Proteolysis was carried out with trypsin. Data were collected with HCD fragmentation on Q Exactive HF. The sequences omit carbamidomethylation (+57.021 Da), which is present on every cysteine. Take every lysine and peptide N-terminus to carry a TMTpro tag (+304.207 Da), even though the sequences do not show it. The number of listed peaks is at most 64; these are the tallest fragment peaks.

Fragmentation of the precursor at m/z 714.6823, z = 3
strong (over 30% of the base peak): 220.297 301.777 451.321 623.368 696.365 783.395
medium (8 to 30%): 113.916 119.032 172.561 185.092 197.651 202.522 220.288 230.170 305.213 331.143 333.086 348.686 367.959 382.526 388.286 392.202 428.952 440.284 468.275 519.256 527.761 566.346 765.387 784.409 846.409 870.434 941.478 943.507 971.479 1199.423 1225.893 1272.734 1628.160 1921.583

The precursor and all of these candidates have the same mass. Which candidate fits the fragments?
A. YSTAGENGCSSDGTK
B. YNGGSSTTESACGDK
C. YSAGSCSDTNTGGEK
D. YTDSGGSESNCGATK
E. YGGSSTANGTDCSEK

The answer is B. Matches among the b and y ions: 3 for A, 10 for B, 2 for C, 2 for D and 2 for E.

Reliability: 99%
Explained peaks:
451.321 y(1)+ +K
566.346 y(2)+ +D
623.368 y(3)+ +G
392.202 y(4)++ +C
941.478 y(6)+ +SA
468.275 b(1)+ +Y
696.365 b(4)+ +NGG
783.395 b(5)+ +S
870.434 b(6)+ +S
971.479 b(7)+ +T
765.387 b(5)-H2O+
440.284 a(1)+
333.086 internal CGD
305.213 tag ion